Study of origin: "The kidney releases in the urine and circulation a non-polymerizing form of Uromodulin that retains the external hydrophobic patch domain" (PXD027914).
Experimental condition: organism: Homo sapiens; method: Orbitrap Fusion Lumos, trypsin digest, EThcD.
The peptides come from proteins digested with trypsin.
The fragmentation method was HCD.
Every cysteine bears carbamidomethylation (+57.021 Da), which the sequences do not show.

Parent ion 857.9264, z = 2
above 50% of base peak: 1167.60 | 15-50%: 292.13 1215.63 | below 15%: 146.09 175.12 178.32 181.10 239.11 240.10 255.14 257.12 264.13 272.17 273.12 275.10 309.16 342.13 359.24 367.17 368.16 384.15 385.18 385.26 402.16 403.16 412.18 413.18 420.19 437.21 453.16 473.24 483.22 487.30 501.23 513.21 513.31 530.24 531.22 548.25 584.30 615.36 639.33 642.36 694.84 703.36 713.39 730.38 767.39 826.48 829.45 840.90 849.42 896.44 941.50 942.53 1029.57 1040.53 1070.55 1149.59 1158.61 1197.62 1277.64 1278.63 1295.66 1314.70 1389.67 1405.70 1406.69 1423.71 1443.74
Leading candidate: YQQQPEDLAEQLPR - secure
Backbone bonds with an ion: 12 of 13 | Stretches of unproven order: Y1-Q2
Matched peaks:
* 175.12 = y1
* 255.14 = y2-NH3
* 257.12 = internal QQ
* 264.13 = a2
* 272.17 = y2
* 275.10 = b2-NH3
* 292.13 = b2
* 342.13 = internal PED
* 385.18 = internal QQQ
* 385.26 = y3
* 403.16 = b3-NH3
* 420.19 = b3
* 483.22 = internal QQPE
* 513.31 = y4
* 530.24 = b4-H2O
* 531.22 = b4-NH3
* 548.25 = b4
* 584.30 = y10^2+
* 639.33 = y11-H2O^2+
* 642.36 = y5
* 703.36 = y12-H2O^2+
* 713.39 = y6
* 767.39 = y13-H2O^2+
* 826.48 = y7
* 941.50 = y8
* 1070.55 = y9
* 1149.59 = y10-H2O
* 1167.60 = y10
* 1277.64 = y11-H2O
* 1278.63 = y11-NH3
* 1295.66 = y11
* 1405.70 = y12-H2O
* 1406.69 = y12-NH3
* 1423.71 = y12